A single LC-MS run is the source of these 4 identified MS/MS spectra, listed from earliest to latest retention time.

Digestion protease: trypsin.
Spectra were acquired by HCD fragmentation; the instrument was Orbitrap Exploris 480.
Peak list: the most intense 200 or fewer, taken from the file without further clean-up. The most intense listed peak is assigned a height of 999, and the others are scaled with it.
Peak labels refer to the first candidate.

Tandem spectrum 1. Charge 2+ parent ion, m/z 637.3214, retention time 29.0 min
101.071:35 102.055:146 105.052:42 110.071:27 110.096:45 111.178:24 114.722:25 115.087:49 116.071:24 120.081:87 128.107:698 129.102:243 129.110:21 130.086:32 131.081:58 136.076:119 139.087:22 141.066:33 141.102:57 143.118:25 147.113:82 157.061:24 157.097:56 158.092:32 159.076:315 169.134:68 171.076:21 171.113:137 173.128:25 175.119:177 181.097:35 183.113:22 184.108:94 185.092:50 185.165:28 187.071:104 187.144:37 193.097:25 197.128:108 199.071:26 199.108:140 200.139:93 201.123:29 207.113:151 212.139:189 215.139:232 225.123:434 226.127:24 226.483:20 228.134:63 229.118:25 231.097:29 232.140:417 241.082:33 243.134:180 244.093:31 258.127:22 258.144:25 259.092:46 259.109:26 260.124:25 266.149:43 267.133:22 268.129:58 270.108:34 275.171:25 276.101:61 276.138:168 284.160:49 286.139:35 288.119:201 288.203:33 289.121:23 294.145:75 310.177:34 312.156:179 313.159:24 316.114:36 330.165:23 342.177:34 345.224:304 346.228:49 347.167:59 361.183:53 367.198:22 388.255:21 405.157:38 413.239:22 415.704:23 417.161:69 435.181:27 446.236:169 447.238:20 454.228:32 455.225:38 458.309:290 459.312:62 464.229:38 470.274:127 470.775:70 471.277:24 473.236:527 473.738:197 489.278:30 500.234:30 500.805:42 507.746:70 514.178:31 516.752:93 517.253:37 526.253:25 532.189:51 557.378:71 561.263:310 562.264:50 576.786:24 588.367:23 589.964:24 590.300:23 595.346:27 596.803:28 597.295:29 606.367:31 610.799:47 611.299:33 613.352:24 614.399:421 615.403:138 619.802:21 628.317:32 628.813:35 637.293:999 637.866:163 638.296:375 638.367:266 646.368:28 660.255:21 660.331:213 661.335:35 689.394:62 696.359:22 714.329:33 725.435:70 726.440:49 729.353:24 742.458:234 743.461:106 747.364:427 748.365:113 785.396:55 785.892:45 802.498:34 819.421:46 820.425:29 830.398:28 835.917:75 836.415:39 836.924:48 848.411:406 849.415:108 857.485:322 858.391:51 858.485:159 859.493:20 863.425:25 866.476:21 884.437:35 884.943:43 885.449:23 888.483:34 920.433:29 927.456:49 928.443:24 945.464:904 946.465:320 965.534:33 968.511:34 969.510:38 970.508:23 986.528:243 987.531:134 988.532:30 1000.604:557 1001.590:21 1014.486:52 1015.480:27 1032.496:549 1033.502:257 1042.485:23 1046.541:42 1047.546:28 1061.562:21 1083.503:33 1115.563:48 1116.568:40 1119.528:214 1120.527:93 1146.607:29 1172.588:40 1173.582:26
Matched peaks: 175.119 y1 +R, 288.203 y2 +L, 345.224 y3 +G, 458.309 y4 +I, 557.378 y5 +V, 614.399 y6 +G, 742.458 y7 +Q, 857.485 y8 +D, 986.528 y9 +E, 1115.563 y10 +E, 1172.588 y11 +G, 159.076 b2 +TG, 288.119 b3 +E, 417.161 b4 +E, 532.189 b5 +D, 158.092 y1-NH3, 725.435 y7-NH3, 968.511 y9-H2O, 141.066 b2-H2O, 270.108 b3-H2O, 514.178 b5-H2O, 131.081 a2, 260.124 a3, 628.317 precursor-H2O(2+), 628.813 precursor-NH3(2+), 316.114 internal-GEE, 101.071 Q immonium, 102.055 E immonium, 289.121 b3 isotope, 346.228 y3 isotope, 459.312 y4 isotope, 615.403 y6 isotope, 726.440 y7-NH3 isotope, 743.461 y7 isotope, 858.485 y8 isotope, 859.493 y8 2nd isotope, 969.510 y9-H2O isotope, 970.508 y9-H2O 2nd isotope, 987.531 y9 isotope, 988.532 y9 2nd isotope, 1116.568 y10 isotope, 1173.582 y11 isotope
Candidates:
* TGEEDQGVIGLR, confident, 99%
Molecular formula: C52H88N16O21
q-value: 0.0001
Source protein: Cyclic nucleotide-binding domain-containing protein (C0Q91_08775, A0A126Y1U2)

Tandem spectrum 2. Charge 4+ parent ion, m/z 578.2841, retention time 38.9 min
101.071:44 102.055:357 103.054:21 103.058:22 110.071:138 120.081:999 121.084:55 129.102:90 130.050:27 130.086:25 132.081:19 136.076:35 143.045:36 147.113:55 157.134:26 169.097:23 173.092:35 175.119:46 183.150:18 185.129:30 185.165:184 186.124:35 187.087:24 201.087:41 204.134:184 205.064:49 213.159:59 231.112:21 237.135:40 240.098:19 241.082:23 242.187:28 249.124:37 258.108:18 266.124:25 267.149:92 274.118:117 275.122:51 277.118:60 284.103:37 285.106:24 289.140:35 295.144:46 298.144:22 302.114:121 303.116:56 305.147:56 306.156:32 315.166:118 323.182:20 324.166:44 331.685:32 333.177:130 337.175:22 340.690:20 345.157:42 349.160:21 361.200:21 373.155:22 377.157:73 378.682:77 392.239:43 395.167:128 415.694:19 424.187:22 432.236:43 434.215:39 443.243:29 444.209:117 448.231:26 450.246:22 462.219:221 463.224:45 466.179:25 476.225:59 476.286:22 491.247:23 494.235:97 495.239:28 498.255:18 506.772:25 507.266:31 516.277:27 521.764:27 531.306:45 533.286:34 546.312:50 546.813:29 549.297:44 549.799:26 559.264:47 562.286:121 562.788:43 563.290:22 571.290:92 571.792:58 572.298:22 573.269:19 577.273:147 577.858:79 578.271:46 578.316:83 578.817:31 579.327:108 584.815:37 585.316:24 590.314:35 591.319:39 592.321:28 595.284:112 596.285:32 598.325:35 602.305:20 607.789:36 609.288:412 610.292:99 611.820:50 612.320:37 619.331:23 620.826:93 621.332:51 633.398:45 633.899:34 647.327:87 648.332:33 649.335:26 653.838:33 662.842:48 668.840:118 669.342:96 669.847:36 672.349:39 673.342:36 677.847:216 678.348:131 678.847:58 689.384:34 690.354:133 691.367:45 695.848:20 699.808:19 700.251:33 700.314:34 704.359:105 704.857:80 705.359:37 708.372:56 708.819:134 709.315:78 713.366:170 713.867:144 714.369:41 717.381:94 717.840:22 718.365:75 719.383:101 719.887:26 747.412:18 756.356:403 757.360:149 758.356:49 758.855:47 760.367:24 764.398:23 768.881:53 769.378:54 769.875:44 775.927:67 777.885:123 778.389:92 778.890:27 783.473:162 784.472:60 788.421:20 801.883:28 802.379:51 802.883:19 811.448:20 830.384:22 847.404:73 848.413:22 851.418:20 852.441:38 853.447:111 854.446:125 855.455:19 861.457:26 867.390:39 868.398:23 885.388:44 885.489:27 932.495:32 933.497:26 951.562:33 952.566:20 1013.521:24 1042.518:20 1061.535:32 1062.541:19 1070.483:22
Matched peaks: 147.113 y1 +K, 204.134 y2 +G, 333.177 y3 +E, 462.219 y4 +E, 609.288 y5 +F, 305.147 y5(2+), 756.356 y6 +F, 378.682 y6(2+), 1070.483 y9 +NAE, 717.840 y12(2+) +HQV, 801.883 y14(2+) +PA, 258.108 b2 +EQ, 395.167 b3 +H, 494.235 b4 +V, 595.284 b5 +T, 298.144 b5(2+), 708.372 b6 +I, 1013.521 b9 +PAH, 507.266 b9(2+), 571.290 b10(2+) +Q, 620.826 b11(2+) +V, 677.847 b12(2+) +N, 713.366 b13(2+) +A, 777.885 b14(2+) +E, 851.418 b15(2+) +F, 129.102 y1-H2O, 130.086 y1-NH3, 186.124 y2-H2O, 315.166 y3-H2O, 444.209 y4-H2O, 867.390 y7-H2O, 240.098 b2-H2O, 241.082 b2-NH3, 377.157 b3-H2O, 476.225 b4-H2O, 289.140 b5-H2O(2+), 690.354 b6-H2O, 498.255 b9-H2O(2+), 562.286 b10-H2O(2+), 611.820 b11-H2O(2+), 668.840 b12-H2O(2+), 704.359 b13-H2O(2+), 768.881 b14-H2O(2+), 102.055 a1, 169.097 internal-PA, 173.092 internal-AE-CO, 201.087 internal-AE, 237.135 internal-HV, 249.124 internal-EF-CO, 266.124 internal-QH, 267.149 internal-FF-CO, 277.118 internal-EF, 295.144 internal-FF, 306.156 internal-PAH, 424.187 internal-EFF, 434.215 internal-PAHQ, 533.286 internal-PAHQV, 647.327 internal-PAHQVN, 101.071 Q immonium, 110.071 H immonium, 120.081 F immonium, 103.058 a1 isotope, 121.084 F immonium isotope, 463.224 y4 isotope, 495.239 b4 isotope, 562.788 b10-H2O(2+) isotope, 563.290 b10-H2O(2+) 2nd isotope, 571.792 b10(2+) isotope, 572.298 b10(2+) 2nd isotope, 596.285 b5 isotope, 610.292 y5 isotope, 612.320 b11-H2O(2+) isotope, 621.332 b11(2+) isotope, 648.332 internal-PAHQVN isotope, 649.335 internal-PAHQVN 2nd isotope, 669.342 b12-H2O(2+) isotope, 669.847 b12-H2O(2+) 2nd isotope, 678.348 b12(2+) isotope, 678.847 b12(2+) 2nd isotope, 704.857 b13-H2O(2+) isotope, 705.359 b13-H2O(2+) 2nd isotope, 713.867 b13(2+) isotope, 714.369 b13(2+) 2nd isotope, 757.360 y6 isotope, 758.356 y6 2nd isotope, 769.378 b14-H2O(2+) isotope, 769.875 b14-H2O(2+) 2nd isotope, 778.389 b14(2+) isotope, 778.890 b14(2+) 2nd isotope, 802.379 y14(2+) isotope, 802.883 y14(2+) 2nd isotope, 868.398 y7-H2O isotope
Candidates:
* EQHVTIPAHQVNAEFFEEGK, confident, 99%
Molecular formula: C103H152N28O33
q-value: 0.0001
Likely co-fragmented peptide: DWYVVDATGK (2+, m/z 577.28): 302.114 b2, 491.247 y5, 590.314 y6, 689.384 y7, 852.441 y8

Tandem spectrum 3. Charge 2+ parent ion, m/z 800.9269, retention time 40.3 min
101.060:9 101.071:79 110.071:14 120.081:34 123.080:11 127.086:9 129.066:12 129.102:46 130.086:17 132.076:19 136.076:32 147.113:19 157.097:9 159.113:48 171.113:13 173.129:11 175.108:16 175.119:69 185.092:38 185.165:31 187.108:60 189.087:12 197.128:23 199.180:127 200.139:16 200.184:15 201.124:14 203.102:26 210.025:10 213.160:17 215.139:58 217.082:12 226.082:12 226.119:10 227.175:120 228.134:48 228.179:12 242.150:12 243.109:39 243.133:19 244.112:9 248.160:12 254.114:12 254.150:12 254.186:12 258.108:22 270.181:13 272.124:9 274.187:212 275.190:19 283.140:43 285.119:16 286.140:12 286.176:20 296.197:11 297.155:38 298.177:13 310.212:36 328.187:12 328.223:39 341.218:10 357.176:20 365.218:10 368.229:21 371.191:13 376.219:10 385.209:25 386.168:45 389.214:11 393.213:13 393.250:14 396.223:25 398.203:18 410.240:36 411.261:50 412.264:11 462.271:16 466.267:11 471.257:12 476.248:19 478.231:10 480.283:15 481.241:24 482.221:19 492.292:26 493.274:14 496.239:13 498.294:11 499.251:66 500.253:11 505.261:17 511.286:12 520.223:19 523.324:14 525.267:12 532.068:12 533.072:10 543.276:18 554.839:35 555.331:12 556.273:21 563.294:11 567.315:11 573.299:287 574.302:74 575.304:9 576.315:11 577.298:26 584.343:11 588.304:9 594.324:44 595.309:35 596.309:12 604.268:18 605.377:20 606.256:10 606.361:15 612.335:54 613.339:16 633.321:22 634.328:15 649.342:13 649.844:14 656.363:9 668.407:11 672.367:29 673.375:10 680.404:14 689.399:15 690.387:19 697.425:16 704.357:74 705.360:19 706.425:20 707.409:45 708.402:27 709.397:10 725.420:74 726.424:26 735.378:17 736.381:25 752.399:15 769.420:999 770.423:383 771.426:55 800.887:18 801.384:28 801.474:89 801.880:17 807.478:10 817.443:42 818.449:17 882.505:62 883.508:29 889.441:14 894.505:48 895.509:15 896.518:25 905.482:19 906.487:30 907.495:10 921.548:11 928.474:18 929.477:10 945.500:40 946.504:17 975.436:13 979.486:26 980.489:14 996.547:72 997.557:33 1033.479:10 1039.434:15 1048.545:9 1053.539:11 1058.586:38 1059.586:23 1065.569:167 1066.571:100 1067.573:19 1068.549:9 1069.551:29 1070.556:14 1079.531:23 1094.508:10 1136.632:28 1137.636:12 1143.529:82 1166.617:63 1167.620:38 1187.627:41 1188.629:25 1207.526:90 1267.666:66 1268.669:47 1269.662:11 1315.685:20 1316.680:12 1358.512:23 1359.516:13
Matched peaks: 147.113 y1 +K, 248.160 y2 +T, 376.219 y3 +Q, 505.261 y4 +E, 633.321 y5 +Q, 704.357 y6 +A, 817.443 y7 +I, 945.500 y8 +Q, 1058.586 y9 +L, 1187.627 y10 +E, 1315.685 y11 +Q, 187.108 b2 +SV, 286.176 b3 +V, 543.276 b5 +QE, 656.363 b6 +L, 129.102 y1-H2O, 130.086 y1-NH3, 928.474 y8-NH3, 649.342 y11-H2O(2+), 396.223 b4-H2O, 525.267 b5-H2O, 159.113 a2, 101.071 Q immonium, 634.328 y5 isotope, 649.844 y11-H2O(2+) isotope, 705.360 y6 isotope, 818.449 y7 isotope, 929.477 y8-NH3 isotope, 946.504 y8 isotope, 1059.586 y9 isotope, 1188.629 y10 isotope, 1316.680 y11 isotope
Candidates:
* SVVQELQIAQEQTK, probable, 90%
Molecular formula: C68H117N19O25
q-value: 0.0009
Likely co-fragmented peptide: GPQLPAPNMLM[+15.9949]M[+15.9949]DR (2+, m/z 801.88): 175.119 y1, 283.140 b3, 493.274 b5, 1039.434 y8, 1207.526 y10

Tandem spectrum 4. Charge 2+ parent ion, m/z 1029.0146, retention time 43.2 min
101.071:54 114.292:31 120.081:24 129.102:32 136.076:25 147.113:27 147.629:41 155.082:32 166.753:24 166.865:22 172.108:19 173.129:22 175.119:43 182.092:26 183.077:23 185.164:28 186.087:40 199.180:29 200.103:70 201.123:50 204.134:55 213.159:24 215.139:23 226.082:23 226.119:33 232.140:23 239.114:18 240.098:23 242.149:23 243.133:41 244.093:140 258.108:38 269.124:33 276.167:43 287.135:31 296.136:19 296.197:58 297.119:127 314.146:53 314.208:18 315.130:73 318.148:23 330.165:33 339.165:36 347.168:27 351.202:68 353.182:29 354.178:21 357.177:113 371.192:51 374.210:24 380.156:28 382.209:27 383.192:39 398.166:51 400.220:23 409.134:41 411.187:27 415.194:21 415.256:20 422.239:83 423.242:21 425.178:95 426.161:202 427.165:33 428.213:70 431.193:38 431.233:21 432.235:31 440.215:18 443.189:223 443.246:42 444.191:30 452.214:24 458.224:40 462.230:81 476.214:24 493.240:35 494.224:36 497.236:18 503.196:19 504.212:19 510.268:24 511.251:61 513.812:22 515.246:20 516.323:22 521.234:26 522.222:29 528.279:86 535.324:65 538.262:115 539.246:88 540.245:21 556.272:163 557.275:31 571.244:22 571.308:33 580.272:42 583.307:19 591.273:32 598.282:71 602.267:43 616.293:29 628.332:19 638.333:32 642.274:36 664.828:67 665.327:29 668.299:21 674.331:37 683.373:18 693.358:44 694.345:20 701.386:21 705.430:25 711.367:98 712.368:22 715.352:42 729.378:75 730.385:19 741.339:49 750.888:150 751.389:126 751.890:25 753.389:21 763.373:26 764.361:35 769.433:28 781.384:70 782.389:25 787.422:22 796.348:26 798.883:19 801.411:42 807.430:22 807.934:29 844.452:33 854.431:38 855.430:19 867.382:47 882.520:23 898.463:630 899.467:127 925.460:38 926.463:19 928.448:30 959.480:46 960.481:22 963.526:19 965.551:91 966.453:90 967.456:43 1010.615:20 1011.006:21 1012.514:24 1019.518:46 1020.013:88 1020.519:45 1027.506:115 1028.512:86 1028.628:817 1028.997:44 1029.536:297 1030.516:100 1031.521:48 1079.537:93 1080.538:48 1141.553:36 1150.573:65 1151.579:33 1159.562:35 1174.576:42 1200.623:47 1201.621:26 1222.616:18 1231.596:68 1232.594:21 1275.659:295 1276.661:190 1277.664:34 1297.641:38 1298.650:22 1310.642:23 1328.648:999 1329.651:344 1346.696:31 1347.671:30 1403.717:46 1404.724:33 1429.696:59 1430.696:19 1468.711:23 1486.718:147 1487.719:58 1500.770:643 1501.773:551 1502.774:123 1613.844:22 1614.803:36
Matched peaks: 175.119 y1 +R, 276.167 y2 +T, 462.230 y4 +GE, 591.273 y5 +E, 801.411 y7 +PL, 898.463 y8 +P, 1174.576 y10 +FE, 1231.596 y11 +G, 1328.648 y12 +P, 664.828 y12(2+), 1429.696 y13 +T, 715.352 y13(2+), 1486.718 y14 +G, 201.123 b2 +IS, 314.208 b3 +L, 443.246 b4 +E, 571.308 b5 +Q, 628.332 b6 +G, 729.378 b7 +T, 1159.562 b11, 1310.642 y12-H2O, 1468.711 y14-H2O, 798.883 y15-H2O(2+), 296.197 b3-H2O, 711.367 b7-H2O, 1012.514 b10-H2O, 1141.553 b11-H2O, 173.129 a2, 415.256 a4, 701.386 a7, 1020.013 precursor-H2O(2+), 269.124 internal-QGT-H2O, 287.135 internal-QGT, 297.119 internal-EQG-H2O, 315.130 internal-EQG, 330.165 internal-SLE, 353.182 internal-LEQ-H2O, 371.192 internal-LEQ, 428.213 internal-LEQG, 431.193 internal-PGFE, 458.224 internal-SLEQ, 101.071 Q immonium, 120.081 F immonium, 665.327 y12(2+) isotope, 712.368 b7-H2O isotope, 730.385 b7 isotope, 899.467 y8 isotope, 1020.519 precursor-H2O(2+) isotope, 1232.594 y11 isotope, 1329.651 y12 isotope, 1430.696 y13 isotope, 1487.719 y14 isotope
Candidates:
* ISLEQGTPGFEPPLEGETR, confident, 99%
Molecular formula: C90H141N23O32
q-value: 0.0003